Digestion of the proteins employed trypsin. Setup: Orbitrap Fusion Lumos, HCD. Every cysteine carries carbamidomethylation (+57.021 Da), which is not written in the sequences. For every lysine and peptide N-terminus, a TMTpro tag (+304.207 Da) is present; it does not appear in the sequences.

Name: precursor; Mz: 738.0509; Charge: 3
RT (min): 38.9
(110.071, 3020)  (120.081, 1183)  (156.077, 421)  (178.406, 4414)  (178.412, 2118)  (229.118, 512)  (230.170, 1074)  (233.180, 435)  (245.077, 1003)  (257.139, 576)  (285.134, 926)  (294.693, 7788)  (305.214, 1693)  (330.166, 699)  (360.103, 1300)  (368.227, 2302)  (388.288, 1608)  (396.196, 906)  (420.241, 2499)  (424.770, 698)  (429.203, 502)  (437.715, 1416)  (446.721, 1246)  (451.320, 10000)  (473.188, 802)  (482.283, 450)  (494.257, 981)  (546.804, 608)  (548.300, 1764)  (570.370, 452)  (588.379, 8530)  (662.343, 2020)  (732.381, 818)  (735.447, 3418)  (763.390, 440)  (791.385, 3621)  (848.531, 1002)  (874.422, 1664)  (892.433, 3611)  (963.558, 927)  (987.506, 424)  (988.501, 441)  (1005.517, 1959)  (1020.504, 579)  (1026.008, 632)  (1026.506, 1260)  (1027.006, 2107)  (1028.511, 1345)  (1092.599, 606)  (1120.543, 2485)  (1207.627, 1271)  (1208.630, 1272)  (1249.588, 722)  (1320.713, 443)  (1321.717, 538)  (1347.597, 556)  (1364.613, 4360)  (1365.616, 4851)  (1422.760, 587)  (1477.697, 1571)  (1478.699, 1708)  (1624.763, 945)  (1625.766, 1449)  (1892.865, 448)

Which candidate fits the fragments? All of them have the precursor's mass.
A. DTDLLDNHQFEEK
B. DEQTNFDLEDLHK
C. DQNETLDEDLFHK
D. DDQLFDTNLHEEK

Chosen: C (DQNETLDEDLFHK). Number of matched b and y ions: 3 for A, 7 for B, 24 for C and 2 for D.

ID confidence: near certain
Explained peaks:
y1+: 451.320
y2+: 588.379
y2++: 294.693
b9+ 13C: 1365.616
b9+: 1364.613
b4+: 791.385
b5+: 892.433
y3+: 735.447
Imm-H: 110.071
b1+: 420.241
b7+: 1120.543
y3++: 368.227
b3+: 662.343
b6+: 1005.517
b2+: 548.300
b10+ 13C: 1478.699
whole tag: 305.214
b5-H2O+: 874.422
b10+: 1477.697
b11+ 13C: 1625.766
internal-DED: 360.103
y7+ 13C: 1208.630
y7+: 1207.627
Imm-F: 120.081
internal-DE: 245.077
y4+: 848.531
b11+: 1624.763
y5+: 963.558
internal-FH: 285.134
precursor-NH3+++: 732.381
internal-LDED: 473.188
b8+: 1249.588
internal-TLD: 330.166
y4++: 424.770
y6++: 546.804
y6+: 1092.599
internal-FH-CO: 257.139
b9-NH3+: 1347.597
y8+ 13C: 1321.717
internal-LD: 229.118
y2-H2O+: 570.370
y5++: 482.283
y8+: 1320.713
b6-H2O+ 13C: 988.501
a4+: 763.390
b6-H2O+: 987.506